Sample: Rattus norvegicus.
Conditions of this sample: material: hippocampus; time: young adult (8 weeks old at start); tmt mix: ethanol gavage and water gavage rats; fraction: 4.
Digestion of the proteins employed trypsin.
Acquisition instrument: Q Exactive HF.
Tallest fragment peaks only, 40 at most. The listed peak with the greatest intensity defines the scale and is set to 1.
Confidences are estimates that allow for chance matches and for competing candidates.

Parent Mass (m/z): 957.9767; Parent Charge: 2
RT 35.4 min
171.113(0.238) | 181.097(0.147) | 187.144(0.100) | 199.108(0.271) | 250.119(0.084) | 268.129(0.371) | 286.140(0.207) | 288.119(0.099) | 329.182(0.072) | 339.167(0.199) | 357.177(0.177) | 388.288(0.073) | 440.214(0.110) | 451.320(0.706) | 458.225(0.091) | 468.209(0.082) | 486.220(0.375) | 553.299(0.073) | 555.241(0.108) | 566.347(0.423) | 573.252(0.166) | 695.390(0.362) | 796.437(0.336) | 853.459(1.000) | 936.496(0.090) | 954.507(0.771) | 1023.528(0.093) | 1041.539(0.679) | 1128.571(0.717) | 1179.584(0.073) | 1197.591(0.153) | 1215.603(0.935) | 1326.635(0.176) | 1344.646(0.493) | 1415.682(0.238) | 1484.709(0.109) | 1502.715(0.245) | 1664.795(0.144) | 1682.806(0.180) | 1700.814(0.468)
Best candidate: LTPTSAESSSTGTEDK[+304.2071] 99%
Calculated monoisotopic mass: 1913.9390 Da; Explained intensity: 91%; Bond coverage: 13 of 15; From protein: Sequestosome-1 (Sqstm1, O08623); Position in protein: 265-280; Taxon: Rattus norvegicus; Neutral mass: 1913.939 Da
Explained peaks: y1 at 451.320 | y2 at 566.347 | y3 at 695.390 | y4 at 796.437 | y5 at 853.459 | y6 at 954.507 | y7 at 1041.539 | y8 at 1128.571 | y9 at 1215.603 | y10 at 1344.646 | y11 at 1415.682 | y12 at 1502.715 | y14 at 1700.814 | y6-H2O at 936.496 | y7-H2O at 1023.528 | y9-H2O at 1197.591 | y10-H2O at 1326.635 | y12-H2O at 1484.709 | y14-H2O at 1682.806 | b6-H2O at 553.299 | a2 at 187.144 | internal-TP-CO at 171.113 | internal-TP-H2O at 181.097 | internal-TP at 199.108 | internal-PTS-H2O at 268.129 | internal-PTS at 286.140 | internal-SAE at 288.119 | internal-PTSA at 357.177 | internal-PTSAE at 486.220 | internal-PTSAES at 573.252